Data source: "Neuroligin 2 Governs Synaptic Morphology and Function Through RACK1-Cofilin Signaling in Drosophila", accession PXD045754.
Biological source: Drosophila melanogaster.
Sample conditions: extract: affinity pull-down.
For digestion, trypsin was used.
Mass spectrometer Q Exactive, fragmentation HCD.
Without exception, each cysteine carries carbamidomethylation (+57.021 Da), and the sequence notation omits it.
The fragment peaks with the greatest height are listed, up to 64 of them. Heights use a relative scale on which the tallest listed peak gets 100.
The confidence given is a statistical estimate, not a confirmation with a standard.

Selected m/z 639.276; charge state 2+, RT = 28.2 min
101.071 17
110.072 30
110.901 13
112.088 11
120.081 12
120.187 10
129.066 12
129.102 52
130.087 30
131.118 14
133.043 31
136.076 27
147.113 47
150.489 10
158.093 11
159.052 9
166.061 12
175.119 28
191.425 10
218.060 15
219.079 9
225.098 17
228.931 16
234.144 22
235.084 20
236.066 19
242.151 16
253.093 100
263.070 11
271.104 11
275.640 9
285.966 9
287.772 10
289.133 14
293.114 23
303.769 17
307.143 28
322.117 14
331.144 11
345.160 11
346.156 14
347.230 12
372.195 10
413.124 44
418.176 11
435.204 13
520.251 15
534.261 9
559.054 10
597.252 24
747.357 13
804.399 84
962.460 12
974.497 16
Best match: DHCIAM(ox)VQCK - 0.99
Mods: oxidation on M6
Bonds covered: 7 of 9
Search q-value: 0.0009
Protein: V-type proton ATPase subunit H (VhaSFD, Q9V3J1)
Residues: 283-292
Precursor neutral mass: 1276.537 Da
Matched peaks:
101.071	Imm-Q
110.072	Imm-H
129.102	y1-H2O
130.087	y1-NH3
133.043	Imm-C(cam)
147.113	y1
225.098	a2
235.084	b2-H2O
253.093	b2
289.133	y2-H2O
307.143	y2
345.160	CIA internal
413.124	b3
418.176	y3-NH3
435.204	y3
534.261	y4
597.252	b5